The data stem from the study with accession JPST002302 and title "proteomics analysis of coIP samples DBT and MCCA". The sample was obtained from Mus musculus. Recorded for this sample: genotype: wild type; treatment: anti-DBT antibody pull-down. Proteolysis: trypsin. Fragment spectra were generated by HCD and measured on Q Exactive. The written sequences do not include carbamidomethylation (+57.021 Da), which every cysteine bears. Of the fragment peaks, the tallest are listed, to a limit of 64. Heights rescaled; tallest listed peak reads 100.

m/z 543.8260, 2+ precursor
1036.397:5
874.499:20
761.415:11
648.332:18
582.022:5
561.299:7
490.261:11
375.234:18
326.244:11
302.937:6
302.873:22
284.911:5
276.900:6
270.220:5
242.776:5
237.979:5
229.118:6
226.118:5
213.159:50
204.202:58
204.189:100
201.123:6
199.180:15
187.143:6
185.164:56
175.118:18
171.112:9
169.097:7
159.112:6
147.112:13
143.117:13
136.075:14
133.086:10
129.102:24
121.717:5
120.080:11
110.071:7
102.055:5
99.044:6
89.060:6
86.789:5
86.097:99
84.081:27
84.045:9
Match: IVLLSAN[Deamidated]SIR
Estimated confidence: confident, 99%
Alternatives: none in contention
Mods: deamidation on N7 | Calculated mass: 1085.6445 Da | Intensity explained: 43% | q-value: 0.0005
Matched peaks:
imm. L/I: 86.097
y1: 175.118
a2: 185.164
internal LS: 201.123
b2: 213.159
b3: 326.244
y3: 375.234
y4: 490.261
y5: 561.299
y6: 648.332
y7: 761.415
y8: 874.499